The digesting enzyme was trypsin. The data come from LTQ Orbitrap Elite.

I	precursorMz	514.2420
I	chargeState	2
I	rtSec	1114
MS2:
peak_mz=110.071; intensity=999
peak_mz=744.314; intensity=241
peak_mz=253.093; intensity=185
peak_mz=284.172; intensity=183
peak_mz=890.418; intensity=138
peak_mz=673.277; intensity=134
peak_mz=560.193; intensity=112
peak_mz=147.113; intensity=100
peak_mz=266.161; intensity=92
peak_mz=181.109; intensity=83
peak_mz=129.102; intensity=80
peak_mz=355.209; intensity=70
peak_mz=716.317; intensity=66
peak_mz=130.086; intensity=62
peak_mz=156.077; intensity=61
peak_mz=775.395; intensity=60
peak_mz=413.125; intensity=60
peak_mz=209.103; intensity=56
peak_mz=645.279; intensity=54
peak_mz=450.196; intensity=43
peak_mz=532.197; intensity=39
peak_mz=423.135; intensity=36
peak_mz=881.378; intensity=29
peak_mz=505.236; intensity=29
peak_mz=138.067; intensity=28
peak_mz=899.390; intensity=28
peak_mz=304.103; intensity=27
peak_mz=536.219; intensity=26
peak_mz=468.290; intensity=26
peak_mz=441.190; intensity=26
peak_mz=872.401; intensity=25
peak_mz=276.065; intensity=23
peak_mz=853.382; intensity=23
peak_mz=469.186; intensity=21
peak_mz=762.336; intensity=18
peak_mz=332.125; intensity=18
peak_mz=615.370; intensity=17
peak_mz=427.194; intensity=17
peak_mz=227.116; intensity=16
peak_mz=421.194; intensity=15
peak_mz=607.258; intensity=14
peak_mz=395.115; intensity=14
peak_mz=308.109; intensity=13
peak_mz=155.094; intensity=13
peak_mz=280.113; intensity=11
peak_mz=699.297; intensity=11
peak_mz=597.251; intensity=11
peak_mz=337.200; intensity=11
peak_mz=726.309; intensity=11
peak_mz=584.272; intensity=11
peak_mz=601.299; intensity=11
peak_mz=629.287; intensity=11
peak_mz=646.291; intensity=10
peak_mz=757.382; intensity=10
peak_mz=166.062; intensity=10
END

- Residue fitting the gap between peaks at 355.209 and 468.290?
  The spacing comes out at 113.081. That corresponds to leucine or isoleucine (L/I), residue mass 113.084.

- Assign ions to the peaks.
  {"147.113": "y1", "284.172": "y2", "355.209": "y3", "468.290": "y4", "775.395": "y6", "890.418": "y7", "253.093": "b2", "413.125": "b3", "560.193": "b4", "673.277": "b5", "744.314": "b6", "881.378": "b7", "441.190": "b7^2", "129.102": "y1-H2O", "130.086": "y1-NH3", "266.161": "y2-H2O", "337.200": "y3-H2O", "395.115": "b3-H2O", "726.309": "b6-H2O", "532.197": "a4", "645.279": "a5", "716.317": "a6", "853.382": "a7", "505.236": "p-H2O^2", "181.109": "internal AH-CO", "209.103": "internal AH", "276.065": "internal DC(+57.02)", "280.113": "internal C(+57.02)F-CO", "308.109": "internal C(+57.02)F", "423.135": "internal DC(+57.02)F", "536.219": "internal DC(+57.02)FL", "110.071": "Imm-H"}

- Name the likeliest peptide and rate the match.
  HDC(+57.02)FLAHK (high)

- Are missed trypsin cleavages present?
  Count: 0.